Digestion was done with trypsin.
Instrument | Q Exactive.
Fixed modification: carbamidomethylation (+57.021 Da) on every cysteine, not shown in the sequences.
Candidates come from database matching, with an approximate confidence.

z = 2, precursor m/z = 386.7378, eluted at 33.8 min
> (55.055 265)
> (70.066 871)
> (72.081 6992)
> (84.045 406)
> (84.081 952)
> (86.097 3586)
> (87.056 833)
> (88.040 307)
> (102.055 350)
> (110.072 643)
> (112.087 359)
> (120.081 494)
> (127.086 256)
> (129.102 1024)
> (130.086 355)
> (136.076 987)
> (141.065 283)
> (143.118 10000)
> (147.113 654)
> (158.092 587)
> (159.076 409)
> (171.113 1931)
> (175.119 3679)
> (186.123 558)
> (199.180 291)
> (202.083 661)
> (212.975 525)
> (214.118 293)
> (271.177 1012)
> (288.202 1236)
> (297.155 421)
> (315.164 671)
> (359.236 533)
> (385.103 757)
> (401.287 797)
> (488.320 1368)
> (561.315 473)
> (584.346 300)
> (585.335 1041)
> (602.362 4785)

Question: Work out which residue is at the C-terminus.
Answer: R = arginine.

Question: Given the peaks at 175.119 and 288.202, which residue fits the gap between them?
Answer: The gap comes to 113.083. The residue that fits is leucine or isoleucine (L/I), residue mass 113.084.

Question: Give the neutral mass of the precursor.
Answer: 771.461 Da, calculated as (m/z − 1.00728) × 2.

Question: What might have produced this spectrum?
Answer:
#1 AVNSILR, 99%

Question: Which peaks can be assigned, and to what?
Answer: 175.119 -> y1 | 288.202 -> y2 | 401.287 -> y3 | 488.320 -> y4 | 602.362 -> y5 | 171.113 -> b2 | 158.092 -> y1-NH3 | 271.177 -> y2-NH3 | 584.346 -> y5-H2O | 585.335 -> y5-NH3 | 143.118 -> a2 | 186.123 -> int. VN-CO | 202.083 -> int. NS | 214.118 -> int. VN | 297.155 -> int. NSI-H2O | 315.164 -> int. NSI | 72.081 -> imm(V) | 86.097 -> imm(L/I) | 87.056 -> imm(N) | 112.087 -> imm(R-NH3)

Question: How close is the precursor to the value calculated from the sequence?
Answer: +1.0 ppm, based on a calculated m/z of 386.7374.

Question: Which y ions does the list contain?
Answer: y1, y2, y3, y4 and y5.

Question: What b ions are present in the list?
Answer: b2.

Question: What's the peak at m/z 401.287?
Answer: The signal at m/z 401.287 is annotated y3: the last 3 residues (ILR), charge 1+.